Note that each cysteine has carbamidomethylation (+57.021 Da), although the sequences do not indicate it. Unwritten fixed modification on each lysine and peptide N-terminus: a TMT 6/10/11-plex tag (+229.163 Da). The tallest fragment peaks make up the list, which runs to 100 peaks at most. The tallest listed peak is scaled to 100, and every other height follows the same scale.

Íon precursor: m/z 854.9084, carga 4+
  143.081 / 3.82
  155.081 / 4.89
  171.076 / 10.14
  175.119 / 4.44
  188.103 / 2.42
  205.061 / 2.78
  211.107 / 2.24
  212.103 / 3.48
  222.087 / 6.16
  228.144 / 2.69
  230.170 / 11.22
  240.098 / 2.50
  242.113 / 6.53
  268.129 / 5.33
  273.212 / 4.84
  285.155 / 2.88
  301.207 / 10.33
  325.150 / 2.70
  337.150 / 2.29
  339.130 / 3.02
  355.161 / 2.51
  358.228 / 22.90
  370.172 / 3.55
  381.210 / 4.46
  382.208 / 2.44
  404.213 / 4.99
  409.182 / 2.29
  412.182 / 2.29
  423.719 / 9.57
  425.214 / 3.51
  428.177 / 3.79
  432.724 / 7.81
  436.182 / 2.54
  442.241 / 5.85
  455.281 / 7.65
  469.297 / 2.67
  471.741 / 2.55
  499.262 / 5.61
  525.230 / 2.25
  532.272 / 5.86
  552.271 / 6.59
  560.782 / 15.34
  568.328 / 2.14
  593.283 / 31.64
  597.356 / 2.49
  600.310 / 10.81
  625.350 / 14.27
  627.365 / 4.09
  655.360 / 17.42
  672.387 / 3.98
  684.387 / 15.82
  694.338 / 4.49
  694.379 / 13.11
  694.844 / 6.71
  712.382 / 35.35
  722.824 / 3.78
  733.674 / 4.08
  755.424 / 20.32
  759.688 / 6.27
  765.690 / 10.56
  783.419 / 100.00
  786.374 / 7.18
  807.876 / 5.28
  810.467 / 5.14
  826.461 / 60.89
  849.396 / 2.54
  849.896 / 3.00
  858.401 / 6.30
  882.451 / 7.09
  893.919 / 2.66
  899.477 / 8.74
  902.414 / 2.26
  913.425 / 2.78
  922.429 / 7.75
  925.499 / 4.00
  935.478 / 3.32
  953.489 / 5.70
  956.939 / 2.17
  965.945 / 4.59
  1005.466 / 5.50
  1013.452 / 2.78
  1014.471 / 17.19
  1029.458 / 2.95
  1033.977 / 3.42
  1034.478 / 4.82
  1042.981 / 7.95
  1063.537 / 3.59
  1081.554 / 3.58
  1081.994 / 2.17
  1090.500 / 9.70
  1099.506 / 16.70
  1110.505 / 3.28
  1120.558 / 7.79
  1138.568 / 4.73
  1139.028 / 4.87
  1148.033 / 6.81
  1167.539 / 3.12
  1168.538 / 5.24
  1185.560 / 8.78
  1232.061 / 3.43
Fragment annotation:
* 175.119 = y1
* 230.170 = intact tag
* 242.113 = internal-P[Oxidation]GA
* 268.129 = internal-GPP[Oxidation]
* 273.212 = a1
* 301.207 = b1
* 325.150 = internal-GPP[Oxidation]G
* 355.161 = internal-PP[Oxidation]GS
* 358.228 = b2
* 370.172 = internal-P[Oxidation]GAQ
* 425.214 = y4-NH3
* 428.177 = internal-P[Oxidation]GSP[Oxidation]G
* 442.241 = y4
* 455.281 = b3
* 471.741 = y9^2+
* 499.262 = y5
* 525.230 = internal-PP[Oxidation]GSP[Oxidation]G
* 568.328 = b4
* 593.283 = y12^2+
* 597.356 = a5
* 600.310 = y6
* 625.350 = b5
* 684.387 = a6
* 712.382 = b6
* 722.824 = y15^2+
* 786.374 = y8
* 807.876 = y17^2+
* 849.396 = y18-H2O^2+
* 849.896 = y18-H2O^2+ isotope
* 858.401 = y18^2+
* 882.451 = b8
* 893.919 = y19^2+
* 902.414 = y30^3+
* 913.425 = y20-H2O^2+
* 922.429 = y20^2+
* 925.499 = a9
* 935.478 = b9-H2O
* 953.489 = b9
* 956.939 = y21-H2O^2+
* 965.945 = y21^2+
* 1005.466 = y22-H2O^2+
* 1014.471 = y22^2+
* 1033.977 = y23-H2O^2+
* 1034.478 = y23-NH3^2+
* 1042.981 = y23^2+
* 1063.537 = b10-H2O
* 1081.554 = b10
* 1120.558 = b11-H2O
* 1138.568 = b11
* 1167.539 = y12-H2O
* 1168.538 = y26^2+
* 1185.560 = y12
Hits:
#1 AGPP[Oxidation]GSP[Oxidation]GAQGPPGPSGATGLSGDGGERGETGPP[Oxidation]GR	35%

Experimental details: The sample originates from Haliotis discus hannai. The study asks why abalone movement behaviour differs between day and night. Cerebral ganglia of Haliotis discus hannai were collected at midnight (group D) and noon (group L) and compared by TMT quantitative proteomics; the labelled peptide mix was fractionated into 10 fractions, each run once. Digestion of the proteins employed trypsin. For these measurements the instrument was LTQ FT and fragmentation was done by HCD.